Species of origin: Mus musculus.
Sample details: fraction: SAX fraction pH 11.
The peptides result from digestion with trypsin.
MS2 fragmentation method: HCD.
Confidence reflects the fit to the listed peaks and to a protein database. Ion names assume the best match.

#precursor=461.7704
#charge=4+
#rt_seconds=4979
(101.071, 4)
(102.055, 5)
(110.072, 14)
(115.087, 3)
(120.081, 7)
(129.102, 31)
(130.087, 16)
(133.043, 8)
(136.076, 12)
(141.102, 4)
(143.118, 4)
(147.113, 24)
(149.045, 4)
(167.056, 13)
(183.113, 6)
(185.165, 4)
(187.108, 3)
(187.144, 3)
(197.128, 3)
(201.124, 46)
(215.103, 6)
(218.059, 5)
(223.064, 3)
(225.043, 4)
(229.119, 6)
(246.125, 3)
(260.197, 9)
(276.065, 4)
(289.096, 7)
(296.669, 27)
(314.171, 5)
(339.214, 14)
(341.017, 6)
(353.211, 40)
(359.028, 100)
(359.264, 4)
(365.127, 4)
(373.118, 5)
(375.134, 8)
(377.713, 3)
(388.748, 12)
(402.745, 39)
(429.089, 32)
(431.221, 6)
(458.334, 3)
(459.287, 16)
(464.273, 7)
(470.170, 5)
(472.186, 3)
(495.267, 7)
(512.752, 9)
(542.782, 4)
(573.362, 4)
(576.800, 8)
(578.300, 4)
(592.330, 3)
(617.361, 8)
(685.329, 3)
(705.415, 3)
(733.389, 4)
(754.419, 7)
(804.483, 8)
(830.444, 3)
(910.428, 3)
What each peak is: [(101.071, "immonium Q"), (110.072, "immonium H"), (120.081, "b2-NH3++"), (129.102, "y1-H2O"), (130.087, "y1-NH3"), (133.043, "immonium C(cam)"), (147.113, "y1"), (260.197, "y2"), (296.669, "b5++"), (314.171, "int(DVV)"), (353.211, "b6++"), (359.264, "y3"), (373.118, "int(PC[+57.0215]D)"), (375.134, "int(C[+57.0215]DV)"), (402.745, "b7++"), (458.334, "y4"), (459.287, "b8++"), (464.273, "b4"), (470.170, "int(PPC[+57.0215]D)"), (472.186, "int(PC[+57.0215]DV)"), (573.362, "y5"), (592.330, "b5"), (705.415, "b6"), (733.389, "y6"), (804.483, "b7"), (830.444, "y7")]
Candidate peptides:
1. VRAHQLVLPPC[+57.0215]DVVIK | confident
Mods: carbamidomethylation on C11
Elemental formula: C83H142N24O21S
Explained intensity: 44%
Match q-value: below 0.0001
Precursor neutral mass: 1843.052 Da
Order not fixed by the main ion series: V1-H4